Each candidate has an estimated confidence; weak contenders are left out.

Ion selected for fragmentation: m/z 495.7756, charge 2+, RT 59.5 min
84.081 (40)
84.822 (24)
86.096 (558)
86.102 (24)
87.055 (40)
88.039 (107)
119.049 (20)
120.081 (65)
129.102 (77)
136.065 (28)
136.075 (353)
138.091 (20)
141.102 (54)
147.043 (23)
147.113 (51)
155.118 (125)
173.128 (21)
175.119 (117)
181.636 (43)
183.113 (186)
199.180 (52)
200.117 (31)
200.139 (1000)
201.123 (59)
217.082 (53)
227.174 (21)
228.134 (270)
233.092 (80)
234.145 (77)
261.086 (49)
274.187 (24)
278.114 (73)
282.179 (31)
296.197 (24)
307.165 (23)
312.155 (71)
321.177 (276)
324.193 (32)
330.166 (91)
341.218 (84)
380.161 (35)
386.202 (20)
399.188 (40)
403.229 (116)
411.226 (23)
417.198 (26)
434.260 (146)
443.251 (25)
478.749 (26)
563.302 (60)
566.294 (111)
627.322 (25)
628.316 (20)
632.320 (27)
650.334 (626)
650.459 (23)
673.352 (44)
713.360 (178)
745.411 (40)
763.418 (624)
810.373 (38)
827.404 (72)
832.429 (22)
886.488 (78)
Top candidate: NLISEISSK, probability 99%
Elemental formula: C42H75N11O16
Calculated monoisotopic mass: 989.5393 Da
Mass error: -2.7 ppm
Bond coverage: 7 of 8
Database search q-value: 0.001
Neutral mass: 989.537 Da
Order not shown by the fragments: N1-L2
Labelled peaks: Imm-K-NH3 84.081; Imm-L/I 86.096; a1 87.055; y1-H2O 129.102; y1 147.113; internal-IS-CO 173.128; internal-IS-H2O 183.113; internal-LI-CO 199.180; a2 200.139; internal-IS 201.123; internal-SE 217.082; internal-LI 227.174; b2 228.134; y2 234.145; internal-ISE-H2O 312.155; y3 321.177; b3-NH3 324.193; internal-ISE 330.166; b3 341.218; b4-NH3 411.226; internal-SEIS 417.198; y4 434.260; internal-LISE 443.251; y5 563.302; y6-H2O 632.320; y6 650.334; y7-H2O 745.411; y7 763.418

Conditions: The sample derives from Arabidopsis thaliana. Conditions of this sample: genotype: DCS2 overexpression (YFP tag); treatment: immunoprecipitation bait DCS2 (YFP tag). The protein sample was treated with trypsin for digestion. Spectra were recorded on Orbitrap Fusion using HCD fragmentation.